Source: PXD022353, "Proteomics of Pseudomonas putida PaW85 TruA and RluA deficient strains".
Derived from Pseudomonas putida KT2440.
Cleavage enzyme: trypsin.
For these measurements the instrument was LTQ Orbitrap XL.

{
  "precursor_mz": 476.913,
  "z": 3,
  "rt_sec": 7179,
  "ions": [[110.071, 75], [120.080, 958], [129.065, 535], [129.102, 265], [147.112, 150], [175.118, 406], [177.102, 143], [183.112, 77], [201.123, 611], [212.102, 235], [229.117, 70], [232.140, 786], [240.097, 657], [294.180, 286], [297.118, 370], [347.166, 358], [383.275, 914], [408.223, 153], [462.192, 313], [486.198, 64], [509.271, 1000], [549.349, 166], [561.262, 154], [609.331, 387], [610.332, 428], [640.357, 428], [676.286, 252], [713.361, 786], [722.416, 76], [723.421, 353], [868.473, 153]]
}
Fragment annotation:
ion	m/z
y1 +R	175.118
y2 +G	232.140
y3 +N(+0.98)	347.166
y4 +D	462.192
y5 +V	561.262
y6 +D	676.286
b3 +RII	383.275
b5 +PC(+57.02)	640.357
b7 +LD	868.473
PC(+57.02)LD internal	486.198
Proposed peptide: RIIPC(+57.02)LDVDN(+0.98)GR
P(correct): 99%
Molecular formula: C59H101N19O20S | Matched intensity: 33% | Cleavages seen: 8 of 11 | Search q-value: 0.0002 | Protein match: Imidazole glycerol phosphate synthase subunit HisF (hisF, Q88R41) | Protein positions: 6-17 | Taxon: Pseudomonas putida | Precursor neutral mass: 1427.717 Da | Residues the ladder does not order: R1-I3, P4-C5